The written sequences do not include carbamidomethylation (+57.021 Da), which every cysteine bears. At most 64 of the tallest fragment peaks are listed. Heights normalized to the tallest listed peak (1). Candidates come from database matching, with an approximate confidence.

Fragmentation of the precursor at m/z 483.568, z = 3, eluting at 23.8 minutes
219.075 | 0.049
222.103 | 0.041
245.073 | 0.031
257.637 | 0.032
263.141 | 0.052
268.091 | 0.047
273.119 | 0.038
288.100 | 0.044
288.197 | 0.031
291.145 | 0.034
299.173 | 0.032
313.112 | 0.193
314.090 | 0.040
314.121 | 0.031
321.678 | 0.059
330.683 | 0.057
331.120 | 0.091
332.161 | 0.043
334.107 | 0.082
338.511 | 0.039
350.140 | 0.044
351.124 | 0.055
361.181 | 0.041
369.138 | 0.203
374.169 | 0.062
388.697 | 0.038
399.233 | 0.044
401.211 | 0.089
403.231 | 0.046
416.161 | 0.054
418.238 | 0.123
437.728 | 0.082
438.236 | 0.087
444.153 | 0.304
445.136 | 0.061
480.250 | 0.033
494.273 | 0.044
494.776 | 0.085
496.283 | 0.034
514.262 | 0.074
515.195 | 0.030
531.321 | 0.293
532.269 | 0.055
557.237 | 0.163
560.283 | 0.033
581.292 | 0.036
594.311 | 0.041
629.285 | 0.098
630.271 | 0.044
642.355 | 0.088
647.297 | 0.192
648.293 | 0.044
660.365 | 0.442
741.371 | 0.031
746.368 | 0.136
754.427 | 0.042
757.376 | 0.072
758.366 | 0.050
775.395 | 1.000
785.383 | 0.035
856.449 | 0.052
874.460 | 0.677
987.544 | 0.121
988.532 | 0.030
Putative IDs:
  QDSMLVDELRDK: very strong
Modified residues: none | Chemical formula: C59H101N17O23S | Monoisotopic mass: 1447.6977 Da | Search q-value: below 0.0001 | Observed mass: 1447.682 Da | Residues whose order the peaks leave open: Q1-S3, R10-K12
Matched peaks: 313.112 [b3-H2O], 314.090 [b3-NH3], 321.678 [y5-H2O++], 330.683 [y5++], 331.120 [b3], 332.161 [internal SML], 334.107 [internal DSM], 399.233 [internal ELR], 401.211 [y3-NH3], 418.238 [y3], 437.728 [y7++], 444.153 [b4-H2O], 445.136 [b4-NH3], 494.273 [y8++], 514.262 [internal DELR], 531.321 [y4], 557.237 [b5-H2O], 594.311 [y10-H2O++], 642.355 [y5-H2O], 660.365 [y5], 757.376 [y6-H2O], 758.366 [y6-NH3], 775.395 [y6], 856.449 [y7-H2O], 874.460 [y7], 987.544 [y8]

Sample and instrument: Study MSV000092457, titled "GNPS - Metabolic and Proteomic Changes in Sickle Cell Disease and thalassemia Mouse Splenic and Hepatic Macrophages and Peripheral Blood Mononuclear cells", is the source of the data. Derived from Mus musculus. The sample: material: spleen macrophages; health: beta-thalassemia; genotype: Hbbth3/+ (heterozygous beta1/beta2 globin deletion). The peptides come from proteins digested with trypsin. For these measurements the instrument was timsTOF Pro 2.